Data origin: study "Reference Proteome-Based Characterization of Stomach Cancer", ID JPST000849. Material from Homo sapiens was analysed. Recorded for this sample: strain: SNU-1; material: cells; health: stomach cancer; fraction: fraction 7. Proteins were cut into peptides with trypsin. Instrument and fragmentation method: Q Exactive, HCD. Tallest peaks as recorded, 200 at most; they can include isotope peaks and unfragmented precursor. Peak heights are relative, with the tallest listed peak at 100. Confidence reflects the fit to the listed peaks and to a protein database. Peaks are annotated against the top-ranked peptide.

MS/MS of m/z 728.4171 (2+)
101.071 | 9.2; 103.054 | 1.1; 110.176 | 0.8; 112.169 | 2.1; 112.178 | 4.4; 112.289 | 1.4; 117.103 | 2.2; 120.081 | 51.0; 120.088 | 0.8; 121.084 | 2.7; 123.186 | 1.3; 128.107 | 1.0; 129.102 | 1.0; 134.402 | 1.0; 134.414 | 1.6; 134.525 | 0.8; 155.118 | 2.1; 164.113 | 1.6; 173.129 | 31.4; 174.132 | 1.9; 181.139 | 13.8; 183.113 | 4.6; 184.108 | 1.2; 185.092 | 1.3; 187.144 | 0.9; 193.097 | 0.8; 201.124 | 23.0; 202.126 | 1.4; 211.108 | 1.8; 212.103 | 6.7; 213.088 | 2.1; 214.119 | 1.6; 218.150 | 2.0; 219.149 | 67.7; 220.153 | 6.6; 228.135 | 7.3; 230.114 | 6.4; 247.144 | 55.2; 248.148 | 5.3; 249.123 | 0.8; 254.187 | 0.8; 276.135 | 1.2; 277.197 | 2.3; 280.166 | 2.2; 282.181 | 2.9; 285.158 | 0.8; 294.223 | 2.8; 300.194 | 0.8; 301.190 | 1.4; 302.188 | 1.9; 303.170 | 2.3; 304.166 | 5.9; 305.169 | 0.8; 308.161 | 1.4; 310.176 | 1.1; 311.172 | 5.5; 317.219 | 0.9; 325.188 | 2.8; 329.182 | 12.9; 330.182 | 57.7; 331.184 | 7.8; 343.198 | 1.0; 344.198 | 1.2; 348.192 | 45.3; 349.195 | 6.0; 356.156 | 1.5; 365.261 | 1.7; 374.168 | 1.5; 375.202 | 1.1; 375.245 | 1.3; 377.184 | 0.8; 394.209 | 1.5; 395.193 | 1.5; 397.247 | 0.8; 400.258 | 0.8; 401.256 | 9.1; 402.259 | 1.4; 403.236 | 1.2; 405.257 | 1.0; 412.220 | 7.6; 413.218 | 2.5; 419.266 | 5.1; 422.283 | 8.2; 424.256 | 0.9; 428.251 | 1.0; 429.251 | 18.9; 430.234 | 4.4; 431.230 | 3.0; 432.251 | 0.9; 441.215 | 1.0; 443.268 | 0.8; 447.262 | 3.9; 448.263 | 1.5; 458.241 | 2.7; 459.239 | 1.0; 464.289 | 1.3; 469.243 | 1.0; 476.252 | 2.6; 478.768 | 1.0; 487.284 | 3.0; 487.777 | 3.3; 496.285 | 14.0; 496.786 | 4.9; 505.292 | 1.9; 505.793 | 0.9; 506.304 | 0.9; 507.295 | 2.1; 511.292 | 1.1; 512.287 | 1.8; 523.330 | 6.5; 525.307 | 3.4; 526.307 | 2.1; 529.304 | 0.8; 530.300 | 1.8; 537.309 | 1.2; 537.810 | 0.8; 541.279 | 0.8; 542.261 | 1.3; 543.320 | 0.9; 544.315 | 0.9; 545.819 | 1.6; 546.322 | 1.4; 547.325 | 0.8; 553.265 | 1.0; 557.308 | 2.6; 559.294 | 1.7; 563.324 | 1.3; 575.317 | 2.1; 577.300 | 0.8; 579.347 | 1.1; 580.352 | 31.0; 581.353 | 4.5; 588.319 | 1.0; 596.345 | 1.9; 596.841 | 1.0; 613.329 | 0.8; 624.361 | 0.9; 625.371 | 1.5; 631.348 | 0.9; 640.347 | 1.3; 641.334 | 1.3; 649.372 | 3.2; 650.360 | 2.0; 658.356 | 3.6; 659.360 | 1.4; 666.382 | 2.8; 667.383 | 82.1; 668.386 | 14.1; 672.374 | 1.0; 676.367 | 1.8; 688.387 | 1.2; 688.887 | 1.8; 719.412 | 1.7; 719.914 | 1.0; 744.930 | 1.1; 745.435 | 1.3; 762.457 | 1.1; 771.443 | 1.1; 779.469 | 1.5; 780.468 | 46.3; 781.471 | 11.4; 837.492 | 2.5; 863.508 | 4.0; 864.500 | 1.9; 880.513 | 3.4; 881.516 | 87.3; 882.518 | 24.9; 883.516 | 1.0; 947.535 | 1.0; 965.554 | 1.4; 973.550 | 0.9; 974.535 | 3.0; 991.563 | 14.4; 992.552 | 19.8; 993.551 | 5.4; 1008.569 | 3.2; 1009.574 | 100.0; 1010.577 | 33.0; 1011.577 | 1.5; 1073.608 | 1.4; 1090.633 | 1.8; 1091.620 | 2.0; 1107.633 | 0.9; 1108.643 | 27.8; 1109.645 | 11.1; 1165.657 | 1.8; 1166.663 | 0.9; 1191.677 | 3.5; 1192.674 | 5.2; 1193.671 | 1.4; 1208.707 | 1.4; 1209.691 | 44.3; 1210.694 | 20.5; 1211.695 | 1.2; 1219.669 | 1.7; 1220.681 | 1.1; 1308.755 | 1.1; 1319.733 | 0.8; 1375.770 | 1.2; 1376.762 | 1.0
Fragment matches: imm. Q = 101.071, imm. F = 120.081, imm. F iso1 = 121.084, y1-NH3 = 164.113, int. VT-CO = 173.129, int. VT-CO iso1 = 174.132, y1 = 181.139, int. VT-H2O = 183.113, int. VT = 201.124, int. VT iso1 = 202.126, int. QT-H2O = 212.103, a2 = 219.149, a2 iso1 = 220.153, int. VQ = 228.135, int. QT = 230.114, b2 = 247.144, b2 iso1 = 248.148, y2-NH3 = 277.197, int. VTV-H2O = 282.181, y2 = 294.223, int. VTV = 300.194, int. TVQ-H2O = 311.172, y7-H2O++ = 325.188, int. TVQ = 329.182, b3-H2O = 330.182, b3-H2O iso1 = 331.184, int. QTI = 343.198, b3 = 348.192, b3 iso1 = 349.195, y3 = 365.261, y4-NH3 = 405.257, a4 = 419.266, y4 = 422.283, int. VTVQ = 428.251, b4-H2O = 429.251, b4 = 447.262, b4 iso1 = 448.263, y10-H2O++ = 496.285, y10-H2O++ iso1 = 496.786, y10++ = 505.292, y10++ iso1 = 505.793, y5-NH3 = 506.304, y5 = 523.330, y11-H2O++ = 545.819, y11-H2O++ iso1 = 546.322, a5 = 547.325, b5-H2O = 557.308, y6-NH3 = 563.324, b5 = 575.317, y6 = 580.352, y6 iso1 = 581.353, y12-H2O++ = 596.345, y12-H2O++ iso1 = 596.841, y7-H2O = 649.372, y7-NH3 = 650.360, b6-H2O = 658.356, b6-H2O iso1 = 659.360, y7 = 667.383, y7 iso1 = 668.386, b6 = 676.367, prec-H2O++ = 719.412, prec-H2O++ iso1 = 719.914, y8-H2O = 762.457, b7-H2O = 771.443, y8 = 780.468, y8 iso1 = 781.471, y9-H2O = 863.508, y9 = 881.516, y9 iso1 = 882.518, y9 iso2 = 883.516, y10-H2O = 991.563, y10-NH3 = 992.552, y10-NH3 iso1 = 993.551, y10 = 1009.574, y10 iso1 = 1010.577, y10 iso2 = 1011.577, y11-H2O = 1090.633, y11-NH3 = 1091.620, y11 = 1108.643, y11 iso1 = 1109.645, y12-H2O = 1191.677, y12-NH3 = 1192.674, y12-NH3 iso1 = 1193.671, y12 = 1209.691, y12 iso1 = 1210.694, y12 iso2 = 1211.695, y13 = 1308.755
First choice: FVTVQTISGTGALR(+6) [0.99]
Mods: a heavy SILAC label on R14 | Mass error: +0.5 ppm | Share of listed intensity explained: 86% | Bonds covered: 13 of 13 | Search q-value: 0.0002 | Organism: Homo sapiens | Precursor neutral mass: 1454.820 Da